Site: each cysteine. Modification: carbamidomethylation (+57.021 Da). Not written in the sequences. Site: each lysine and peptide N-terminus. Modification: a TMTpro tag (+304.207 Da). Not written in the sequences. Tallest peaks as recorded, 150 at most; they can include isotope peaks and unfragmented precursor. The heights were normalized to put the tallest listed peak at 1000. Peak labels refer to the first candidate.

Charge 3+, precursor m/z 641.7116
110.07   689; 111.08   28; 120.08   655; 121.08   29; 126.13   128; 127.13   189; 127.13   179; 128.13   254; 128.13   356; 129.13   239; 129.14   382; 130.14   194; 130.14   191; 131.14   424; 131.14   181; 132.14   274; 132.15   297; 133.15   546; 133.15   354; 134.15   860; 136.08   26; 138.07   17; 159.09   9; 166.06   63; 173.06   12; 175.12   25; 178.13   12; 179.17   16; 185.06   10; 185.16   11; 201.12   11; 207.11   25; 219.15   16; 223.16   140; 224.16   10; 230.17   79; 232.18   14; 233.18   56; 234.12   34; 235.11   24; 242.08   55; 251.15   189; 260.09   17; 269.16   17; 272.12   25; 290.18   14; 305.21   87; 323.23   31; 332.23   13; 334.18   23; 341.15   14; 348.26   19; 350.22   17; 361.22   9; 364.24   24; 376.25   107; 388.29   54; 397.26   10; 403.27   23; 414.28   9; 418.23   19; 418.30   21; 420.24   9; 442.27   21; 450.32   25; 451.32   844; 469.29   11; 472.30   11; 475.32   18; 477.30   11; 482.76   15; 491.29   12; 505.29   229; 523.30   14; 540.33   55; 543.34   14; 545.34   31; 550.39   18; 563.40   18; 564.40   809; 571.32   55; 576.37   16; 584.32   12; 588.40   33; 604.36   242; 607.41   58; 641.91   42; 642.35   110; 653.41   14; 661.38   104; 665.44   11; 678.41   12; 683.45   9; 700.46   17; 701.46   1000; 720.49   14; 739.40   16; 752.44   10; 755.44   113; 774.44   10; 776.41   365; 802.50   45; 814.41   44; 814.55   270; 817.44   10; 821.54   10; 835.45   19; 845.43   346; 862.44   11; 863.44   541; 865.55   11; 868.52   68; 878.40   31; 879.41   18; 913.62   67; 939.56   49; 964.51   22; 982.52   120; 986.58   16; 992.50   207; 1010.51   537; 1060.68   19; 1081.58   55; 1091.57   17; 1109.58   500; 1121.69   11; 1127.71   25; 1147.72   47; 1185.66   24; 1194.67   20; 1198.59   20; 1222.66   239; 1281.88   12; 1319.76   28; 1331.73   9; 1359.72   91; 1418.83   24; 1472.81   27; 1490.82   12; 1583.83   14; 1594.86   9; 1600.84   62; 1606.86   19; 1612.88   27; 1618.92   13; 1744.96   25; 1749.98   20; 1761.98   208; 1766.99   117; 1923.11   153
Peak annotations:
- y3, 701.46
- tag reporter, 134.15
- y1, 451.32
- y2, 564.40
- immonium H, 110.07
- immonium F, 120.08
- tag reporter, 133.15
- b6, 863.44
- b7, 1010.51
- b8, 1109.58
- tag reporter, 131.14
- tag reporter, 129.14
- b5, 776.41
- tag reporter, 128.13
- tag reporter, 133.15
- b6-H2O, 845.43
- tag reporter, 132.15
- tag reporter, 132.14
- y4, 814.55
- tag reporter, 128.13
- b3, 604.36
- tag reporter, 129.13
- b9, 1222.66
- b2, 505.29
- b7-H2O, 992.50
- tag reporter, 130.14
- tag reporter, 130.14
- IH internal, 251.15
- tag reporter, 127.13
- tag reporter, 131.14
- tag reporter, 127.13
- precursor, 1923.11
- IH-CO internal, 223.16
- tag reporter, 126.13
- a7, 982.52
- b1, 376.25
- b4, 661.38
- b10, 1359.72
- tag ion, 305.21
- y5, 913.62
- GDS-H2O internal, 242.08
- a8, 1081.58
- y7, 1147.72
- immonium F iso1, 121.08
- y9, 1319.76
- immonium H iso1, 111.08
- b11, 1472.81
- SF-CO internal, 207.11
- VGD internal, 272.12
- y10, 1418.83
- IHL internal, 364.24
- SF internal, 235.11
- SFV internal, 334.18
- a9, 1194.67
- a1, 348.26
- y6, 1060.68
- a6, 835.45
- VIH internal, 350.22
- b8-H2O, 1091.57
- GDS internal, 260.09
- a3, 576.37
- GD internal, 173.06
- a2, 477.30
- y11++, 774.44
- IH-CO internal iso1, 224.16
- a10, 1331.73
- y3-H2O, 683.45
Call: AEVGDSFVIHLK
Probability: 99%
Bond coverage: 11 of 11; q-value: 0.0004; Protein match: Ceruloplasmin-like (LOC103065273, A0A9F2RBC3); Residues whose order the peaks leave open: none

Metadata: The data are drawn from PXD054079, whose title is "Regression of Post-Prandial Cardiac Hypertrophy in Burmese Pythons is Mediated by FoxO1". Organism: Python bivittatus. Experimental condition: material: heart ventricle tissue; mixed: pooled feeding timepoints (TMT multiplex). Protein digestion was performed with trypsin. The peptides were measured on Q Exactive HF-X. Where isotope peaks gave a fragment's charge, it was converted to its singly charged m/z.